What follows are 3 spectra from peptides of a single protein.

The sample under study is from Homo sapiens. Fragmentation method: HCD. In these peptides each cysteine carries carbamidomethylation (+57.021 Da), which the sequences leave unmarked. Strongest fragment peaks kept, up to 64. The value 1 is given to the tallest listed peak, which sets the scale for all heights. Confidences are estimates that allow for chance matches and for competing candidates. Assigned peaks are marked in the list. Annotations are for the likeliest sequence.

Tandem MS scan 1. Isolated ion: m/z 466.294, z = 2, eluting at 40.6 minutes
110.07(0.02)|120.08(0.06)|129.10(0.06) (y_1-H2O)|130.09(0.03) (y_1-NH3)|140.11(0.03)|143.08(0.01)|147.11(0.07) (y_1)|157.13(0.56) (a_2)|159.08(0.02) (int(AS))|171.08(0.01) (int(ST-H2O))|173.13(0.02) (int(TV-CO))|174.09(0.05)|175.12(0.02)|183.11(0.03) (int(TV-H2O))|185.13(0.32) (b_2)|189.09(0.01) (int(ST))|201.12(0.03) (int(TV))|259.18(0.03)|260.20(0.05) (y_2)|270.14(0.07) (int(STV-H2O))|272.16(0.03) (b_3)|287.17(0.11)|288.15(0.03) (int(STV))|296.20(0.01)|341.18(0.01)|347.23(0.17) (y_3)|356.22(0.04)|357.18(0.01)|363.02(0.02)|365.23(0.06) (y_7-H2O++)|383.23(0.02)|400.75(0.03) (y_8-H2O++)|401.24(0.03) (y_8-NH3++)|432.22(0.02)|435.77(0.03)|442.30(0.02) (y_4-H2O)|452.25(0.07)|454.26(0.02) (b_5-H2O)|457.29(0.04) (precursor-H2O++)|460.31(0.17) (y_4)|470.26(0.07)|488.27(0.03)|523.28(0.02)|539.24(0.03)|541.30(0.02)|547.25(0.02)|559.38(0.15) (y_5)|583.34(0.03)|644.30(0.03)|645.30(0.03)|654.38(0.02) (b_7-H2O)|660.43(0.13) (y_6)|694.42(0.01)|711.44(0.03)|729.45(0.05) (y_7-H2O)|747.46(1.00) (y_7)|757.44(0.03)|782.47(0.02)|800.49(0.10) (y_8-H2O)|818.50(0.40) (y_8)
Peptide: LASTVLSLK
Match confidence: confident

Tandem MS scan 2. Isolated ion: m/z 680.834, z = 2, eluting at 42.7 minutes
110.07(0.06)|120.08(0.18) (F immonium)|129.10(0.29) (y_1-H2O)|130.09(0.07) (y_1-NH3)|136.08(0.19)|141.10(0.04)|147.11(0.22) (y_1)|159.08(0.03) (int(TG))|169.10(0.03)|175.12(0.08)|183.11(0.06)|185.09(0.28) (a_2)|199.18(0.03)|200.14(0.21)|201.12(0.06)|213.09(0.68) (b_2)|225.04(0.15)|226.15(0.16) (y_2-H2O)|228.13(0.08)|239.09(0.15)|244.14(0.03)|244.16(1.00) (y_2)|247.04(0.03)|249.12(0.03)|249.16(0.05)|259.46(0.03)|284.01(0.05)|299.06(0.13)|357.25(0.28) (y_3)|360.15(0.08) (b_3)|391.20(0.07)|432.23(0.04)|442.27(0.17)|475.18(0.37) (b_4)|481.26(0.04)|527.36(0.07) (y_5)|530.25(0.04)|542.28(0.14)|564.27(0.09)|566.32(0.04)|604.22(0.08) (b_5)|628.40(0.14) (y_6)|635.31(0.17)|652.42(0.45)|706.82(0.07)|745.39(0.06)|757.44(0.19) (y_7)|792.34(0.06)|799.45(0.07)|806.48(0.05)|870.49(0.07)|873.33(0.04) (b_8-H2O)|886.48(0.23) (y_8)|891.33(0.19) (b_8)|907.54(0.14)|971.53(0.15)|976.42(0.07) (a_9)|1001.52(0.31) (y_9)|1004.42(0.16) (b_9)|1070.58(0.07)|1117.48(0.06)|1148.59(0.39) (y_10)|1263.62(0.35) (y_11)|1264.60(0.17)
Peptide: PDFDEETGILPK
Match confidence: confident

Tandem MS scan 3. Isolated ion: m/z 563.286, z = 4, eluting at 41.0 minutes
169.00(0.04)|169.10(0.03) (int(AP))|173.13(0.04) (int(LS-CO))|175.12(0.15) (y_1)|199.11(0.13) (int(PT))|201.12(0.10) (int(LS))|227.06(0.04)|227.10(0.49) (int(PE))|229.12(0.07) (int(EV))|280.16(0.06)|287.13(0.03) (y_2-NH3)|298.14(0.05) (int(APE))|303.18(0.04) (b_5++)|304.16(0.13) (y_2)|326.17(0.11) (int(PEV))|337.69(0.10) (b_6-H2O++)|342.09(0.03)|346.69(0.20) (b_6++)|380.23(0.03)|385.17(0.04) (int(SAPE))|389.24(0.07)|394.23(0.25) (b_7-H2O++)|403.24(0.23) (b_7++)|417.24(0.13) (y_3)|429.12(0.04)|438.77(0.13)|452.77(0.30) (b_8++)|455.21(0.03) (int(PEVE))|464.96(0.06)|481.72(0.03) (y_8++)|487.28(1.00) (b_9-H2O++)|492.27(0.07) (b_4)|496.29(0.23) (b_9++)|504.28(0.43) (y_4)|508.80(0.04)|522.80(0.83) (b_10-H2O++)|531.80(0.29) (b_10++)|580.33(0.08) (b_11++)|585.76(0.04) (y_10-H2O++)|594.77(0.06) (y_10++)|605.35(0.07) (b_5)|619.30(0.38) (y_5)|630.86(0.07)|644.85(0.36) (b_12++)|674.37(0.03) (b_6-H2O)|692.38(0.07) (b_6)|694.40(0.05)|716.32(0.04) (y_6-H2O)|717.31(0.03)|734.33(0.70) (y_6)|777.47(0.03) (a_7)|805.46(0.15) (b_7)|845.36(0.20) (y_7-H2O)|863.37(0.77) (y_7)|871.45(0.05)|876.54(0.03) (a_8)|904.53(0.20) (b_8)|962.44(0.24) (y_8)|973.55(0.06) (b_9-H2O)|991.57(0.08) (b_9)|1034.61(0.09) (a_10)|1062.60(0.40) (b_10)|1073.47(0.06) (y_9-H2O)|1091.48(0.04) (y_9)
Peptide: RPTHLSLVSAPEVEDDSLER
Match confidence: confident

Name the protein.
ATP-dependent RNA helicase DHX8 (DHX8, Q14562).

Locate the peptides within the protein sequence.
RPTHLSLVSAPEVEDDSLER (369-388), PDFDEETGILPK (417-428), LASTVLSLK (925-933).

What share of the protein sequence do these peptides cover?
They account for 41 of the protein's 1220 residues (3%).